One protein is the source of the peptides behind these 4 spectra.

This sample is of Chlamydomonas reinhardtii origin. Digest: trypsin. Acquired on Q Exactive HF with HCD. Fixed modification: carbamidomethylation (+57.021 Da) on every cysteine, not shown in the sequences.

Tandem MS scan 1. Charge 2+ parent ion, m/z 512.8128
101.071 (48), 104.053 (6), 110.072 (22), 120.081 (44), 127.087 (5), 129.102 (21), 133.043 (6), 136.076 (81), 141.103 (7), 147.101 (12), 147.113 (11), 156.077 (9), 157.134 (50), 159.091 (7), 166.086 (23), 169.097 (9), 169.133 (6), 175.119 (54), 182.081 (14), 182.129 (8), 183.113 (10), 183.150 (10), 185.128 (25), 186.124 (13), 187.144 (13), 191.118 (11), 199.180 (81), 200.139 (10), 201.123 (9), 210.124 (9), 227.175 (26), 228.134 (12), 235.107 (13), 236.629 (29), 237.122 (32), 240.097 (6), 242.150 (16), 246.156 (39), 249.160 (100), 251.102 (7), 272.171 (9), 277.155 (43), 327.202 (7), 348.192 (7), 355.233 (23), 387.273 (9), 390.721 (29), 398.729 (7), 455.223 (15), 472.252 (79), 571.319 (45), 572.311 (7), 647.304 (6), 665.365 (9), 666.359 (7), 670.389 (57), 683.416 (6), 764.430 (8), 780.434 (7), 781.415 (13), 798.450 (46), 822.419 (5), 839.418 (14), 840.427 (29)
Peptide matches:
#1 LLQVVPEAR - 0.99
Assignments:
* 101.071 = Imm-Q
* 175.119 = y1
* 199.180 = a2
* 200.139 = internal QV-CO
* 227.175 = b2
* 228.134 = internal QV
* 236.629 = y4++
* 242.150 = internal LQ
* 246.156 = y2
* 277.155 = y5-H2O++
* 327.202 = internal QVV
* 355.233 = b3
* 390.721 = y7-H2O++
* 455.223 = y4-NH3
* 472.252 = y4
* 571.319 = y5
* 670.389 = y6
* 780.434 = y7-H2O
* 781.415 = y7-NH3
* 798.450 = y7

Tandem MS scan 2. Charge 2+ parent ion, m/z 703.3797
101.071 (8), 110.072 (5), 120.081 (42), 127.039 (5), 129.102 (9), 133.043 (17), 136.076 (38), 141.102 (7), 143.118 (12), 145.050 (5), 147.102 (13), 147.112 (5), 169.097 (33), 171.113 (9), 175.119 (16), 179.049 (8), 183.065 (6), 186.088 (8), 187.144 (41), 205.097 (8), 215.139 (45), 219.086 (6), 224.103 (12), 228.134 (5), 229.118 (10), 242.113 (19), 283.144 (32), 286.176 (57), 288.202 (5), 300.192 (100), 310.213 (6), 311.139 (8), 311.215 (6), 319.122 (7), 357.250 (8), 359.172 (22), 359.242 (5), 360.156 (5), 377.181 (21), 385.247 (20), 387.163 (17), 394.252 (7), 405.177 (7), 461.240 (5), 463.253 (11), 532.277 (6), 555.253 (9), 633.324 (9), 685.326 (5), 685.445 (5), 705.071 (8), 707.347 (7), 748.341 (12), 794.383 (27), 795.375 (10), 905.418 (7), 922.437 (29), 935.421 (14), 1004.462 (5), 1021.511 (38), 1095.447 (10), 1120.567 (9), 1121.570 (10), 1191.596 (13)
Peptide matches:
#1 TLAVVQSCSTAIR - 0.99
Assignments:
* 101.071 = Imm-Q
* 133.043 = Imm-C(cam)
* 175.119 = y1
* 187.144 = a2
* 215.139 = b2
* 286.176 = b3
* 288.202 = y2
* 357.250 = a4
* 359.242 = y3
* 385.247 = b4
* 707.347 = y6
* 794.383 = y7
* 905.418 = y8-NH3
* 922.437 = y8
* 1021.511 = y9
* 1120.567 = y10
* 1121.570 = y10 13C
* 1191.596 = y11

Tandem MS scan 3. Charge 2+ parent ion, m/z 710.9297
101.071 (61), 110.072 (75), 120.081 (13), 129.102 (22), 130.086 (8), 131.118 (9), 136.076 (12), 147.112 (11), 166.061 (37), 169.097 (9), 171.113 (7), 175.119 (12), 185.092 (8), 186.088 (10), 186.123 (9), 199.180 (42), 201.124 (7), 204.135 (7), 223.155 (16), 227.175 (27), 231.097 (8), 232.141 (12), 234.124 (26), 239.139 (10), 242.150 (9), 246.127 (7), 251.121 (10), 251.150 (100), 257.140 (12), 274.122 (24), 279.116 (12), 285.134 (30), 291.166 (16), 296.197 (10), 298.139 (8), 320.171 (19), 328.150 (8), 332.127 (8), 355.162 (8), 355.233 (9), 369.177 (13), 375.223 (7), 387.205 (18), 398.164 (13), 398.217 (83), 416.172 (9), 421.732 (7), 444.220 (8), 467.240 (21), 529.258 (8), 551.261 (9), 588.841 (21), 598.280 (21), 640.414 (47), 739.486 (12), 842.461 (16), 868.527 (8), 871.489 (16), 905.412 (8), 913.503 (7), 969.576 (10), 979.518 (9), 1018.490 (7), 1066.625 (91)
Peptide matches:
#1 LLQPTEVPLAALR - 0.99
Assignments:
* 101.071 = Imm-Q
* 175.119 = y1
* 199.180 = a2
* 227.175 = b2
* 328.150 = internal PTE
* 355.233 = b3
* 588.841 = y11-H2O++
* 640.414 = y6
* 739.486 = y7
* 868.527 = y8
* 969.576 = y9
* 1066.625 = y10

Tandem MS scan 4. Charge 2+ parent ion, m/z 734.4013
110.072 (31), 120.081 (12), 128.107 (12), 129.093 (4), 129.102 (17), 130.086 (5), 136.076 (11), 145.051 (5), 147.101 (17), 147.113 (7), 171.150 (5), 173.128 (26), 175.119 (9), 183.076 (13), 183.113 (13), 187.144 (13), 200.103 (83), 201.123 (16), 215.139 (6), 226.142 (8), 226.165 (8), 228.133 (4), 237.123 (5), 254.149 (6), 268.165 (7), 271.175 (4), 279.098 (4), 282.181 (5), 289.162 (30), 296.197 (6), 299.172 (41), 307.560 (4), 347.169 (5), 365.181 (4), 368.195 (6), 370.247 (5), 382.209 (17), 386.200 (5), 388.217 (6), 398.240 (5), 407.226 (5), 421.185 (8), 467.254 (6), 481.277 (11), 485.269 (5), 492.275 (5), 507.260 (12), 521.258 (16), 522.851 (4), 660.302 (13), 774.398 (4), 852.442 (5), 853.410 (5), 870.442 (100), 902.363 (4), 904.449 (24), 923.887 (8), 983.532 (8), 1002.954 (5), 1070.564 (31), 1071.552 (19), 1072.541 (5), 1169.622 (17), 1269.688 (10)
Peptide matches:
#1 AQVVSLPIGAGADGGR - 0.99
Assignments:
* 173.128 = internal SL-CO
* 175.119 = y1
* 183.076 = b2-NH3
* 183.113 = internal SL-H2O
* 200.103 = b2
* 201.123 = internal SL
* 228.133 = internal QV
* 268.165 = internal PIG
* 271.175 = a3
* 289.162 = y3
* 299.172 = b3
* 370.247 = a4
* 398.240 = b4
* 467.254 = b5-H2O
* 485.269 = b5
* 492.275 = y11++
* 660.302 = y8
* 852.442 = y10-H2O
* 853.410 = y10-NH3
* 870.442 = y10
* 983.532 = y11
* 1070.564 = y12
* 1169.622 = y13

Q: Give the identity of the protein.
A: Nephrocystin 3-like N-terminal domain-containing protein (CHLRE_03g159350v5, A0A2K3DW96).